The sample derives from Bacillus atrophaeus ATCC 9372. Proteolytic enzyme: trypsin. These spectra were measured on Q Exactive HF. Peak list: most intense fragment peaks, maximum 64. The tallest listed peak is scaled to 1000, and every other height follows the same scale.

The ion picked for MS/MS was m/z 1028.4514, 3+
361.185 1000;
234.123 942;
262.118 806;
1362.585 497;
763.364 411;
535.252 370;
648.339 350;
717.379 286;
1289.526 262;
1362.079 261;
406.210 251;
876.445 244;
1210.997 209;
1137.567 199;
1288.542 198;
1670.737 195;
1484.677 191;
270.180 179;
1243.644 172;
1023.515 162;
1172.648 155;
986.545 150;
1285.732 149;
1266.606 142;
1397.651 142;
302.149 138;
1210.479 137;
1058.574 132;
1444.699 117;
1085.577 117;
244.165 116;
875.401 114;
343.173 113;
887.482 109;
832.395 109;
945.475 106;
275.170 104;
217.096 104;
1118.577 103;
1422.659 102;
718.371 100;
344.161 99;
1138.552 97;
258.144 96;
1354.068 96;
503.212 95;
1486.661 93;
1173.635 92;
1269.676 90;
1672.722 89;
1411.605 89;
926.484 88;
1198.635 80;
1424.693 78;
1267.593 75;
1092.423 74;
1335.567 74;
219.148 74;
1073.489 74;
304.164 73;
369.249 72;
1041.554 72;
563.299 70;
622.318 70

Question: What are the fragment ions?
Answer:
- a2, 234.12
- y2-NH3, 258.14
- b2, 262.12
- y2, 275.17
- internal VFG, 304.16
- b3-H2O, 343.17
- b3-NH3, 344.16
- b3, 361.19
- y3, 406.21
- y4, 535.25
- y5, 648.34
- y6, 763.36
- y7, 876.45
- y8, 1023.52
- y9, 1137.57
- b10-H2O, 1210.48
- y10, 1266.61
- y21++, 1288.54
- y22++, 1362.08
- y22++ iso1, 1362.59
- y11, 1397.65
- y23++, 1411.61
- y12, 1484.68
- y13, 1670.74

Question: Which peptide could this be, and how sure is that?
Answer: NFVFGVC(cam)DC(cam)EGKWSMENFIDIEMQK
Probability correct: 0.99
Another precursor seems to contribute: LRGELSQGMILAGEADGVLSVVSIDQSLPK [z=3] - y2 244.17, y8 887.48, y9 986.55, b10 1085.58, y11 1172.65, y12 1285.73